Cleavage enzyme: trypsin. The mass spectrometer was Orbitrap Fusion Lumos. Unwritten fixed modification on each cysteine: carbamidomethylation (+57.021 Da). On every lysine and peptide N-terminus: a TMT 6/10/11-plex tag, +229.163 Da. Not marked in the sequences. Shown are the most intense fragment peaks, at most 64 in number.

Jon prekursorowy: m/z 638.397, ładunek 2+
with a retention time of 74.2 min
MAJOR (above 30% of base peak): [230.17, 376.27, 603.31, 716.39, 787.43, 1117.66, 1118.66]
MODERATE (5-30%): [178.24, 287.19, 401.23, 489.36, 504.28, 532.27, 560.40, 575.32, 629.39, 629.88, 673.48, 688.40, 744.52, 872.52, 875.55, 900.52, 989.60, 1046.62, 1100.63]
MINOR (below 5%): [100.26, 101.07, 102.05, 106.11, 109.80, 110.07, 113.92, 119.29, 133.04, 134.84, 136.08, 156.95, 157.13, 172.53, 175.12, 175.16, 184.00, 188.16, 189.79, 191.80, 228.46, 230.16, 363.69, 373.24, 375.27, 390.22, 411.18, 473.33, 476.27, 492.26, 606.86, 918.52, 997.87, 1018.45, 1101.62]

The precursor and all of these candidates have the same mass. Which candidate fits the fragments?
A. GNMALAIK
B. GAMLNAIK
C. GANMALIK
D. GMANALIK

Candidate A. The counts of b and y ions that match are 14 for A, 8 for B, 8 for C and 8 for D.

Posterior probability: 0.99
Peaks accounted for:
  787.43 b6
  376.27 y1
  230.17 cleaved tag
  716.39 b5
  603.31 b4
  560.40 y3
  900.52 b7
  489.36 y2
  401.23 b2
  532.27 b3
  629.88 parent-NH3^2
  673.48 y4
  744.52 y5
  504.28 a3
  287.19 b1
  575.32 a4
  875.55 y6
  989.60 y7
  688.40 a5
  629.39 parent-H2O^2
  872.52 a7
  373.24 a2